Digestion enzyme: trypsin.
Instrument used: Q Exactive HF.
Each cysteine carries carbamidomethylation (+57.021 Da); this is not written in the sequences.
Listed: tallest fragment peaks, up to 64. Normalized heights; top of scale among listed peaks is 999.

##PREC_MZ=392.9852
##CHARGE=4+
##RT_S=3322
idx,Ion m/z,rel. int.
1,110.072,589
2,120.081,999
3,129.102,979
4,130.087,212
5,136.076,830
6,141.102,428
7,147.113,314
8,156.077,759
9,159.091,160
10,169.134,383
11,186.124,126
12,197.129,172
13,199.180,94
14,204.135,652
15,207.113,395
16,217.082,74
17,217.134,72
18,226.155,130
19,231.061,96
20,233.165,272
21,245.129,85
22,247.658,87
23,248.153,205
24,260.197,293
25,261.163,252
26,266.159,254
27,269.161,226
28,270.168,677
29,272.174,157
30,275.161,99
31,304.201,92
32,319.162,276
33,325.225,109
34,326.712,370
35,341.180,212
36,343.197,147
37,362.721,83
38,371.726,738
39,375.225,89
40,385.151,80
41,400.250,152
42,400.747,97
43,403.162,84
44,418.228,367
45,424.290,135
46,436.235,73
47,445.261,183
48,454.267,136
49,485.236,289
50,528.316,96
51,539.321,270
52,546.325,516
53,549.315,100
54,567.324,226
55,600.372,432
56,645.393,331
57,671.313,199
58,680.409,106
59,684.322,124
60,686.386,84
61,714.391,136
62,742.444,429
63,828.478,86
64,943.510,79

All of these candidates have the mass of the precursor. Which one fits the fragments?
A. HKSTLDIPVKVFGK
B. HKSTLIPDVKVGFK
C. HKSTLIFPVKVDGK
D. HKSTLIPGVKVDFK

Option: C; peptide: HKSTLIFPVKVDGK. Count the b and y ions that match: 4 for A, 5 for B, 13 for C and 5 for D.

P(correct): 0.99
Ions assigned: 147.11 -> y1, 204.14 -> y2, 319.16 -> y3, 418.23 -> y4, 546.33 -> y5, 645.39 -> y6, 742.44 -> y7, 371.73 -> y7^2, 248.15 -> y7^3, 445.26 -> y8^2, 266.16 -> b2, 567.32 -> b5, 680.41 -> b6, 129.10 -> y1-H2O, 130.09 -> y1-NH3, 186.12 -> y2-H2O, 528.32 -> y5-H2O, 362.72 -> y7-H2O^2, 436.24 -> b4-H2O, 549.32 -> b5-H2O, 275.16 -> b5-H2O^2, 169.13 -> int PV-CO, 197.13 -> int PV, 217.13 -> int FP-CO, 245.13 -> int FP, 325.23 -> int PVK, 343.20 -> int KVD, 424.29 -> int PVKV, 539.32 -> int PVKVD, 110.07 -> immonium H, 120.08 -> immonium F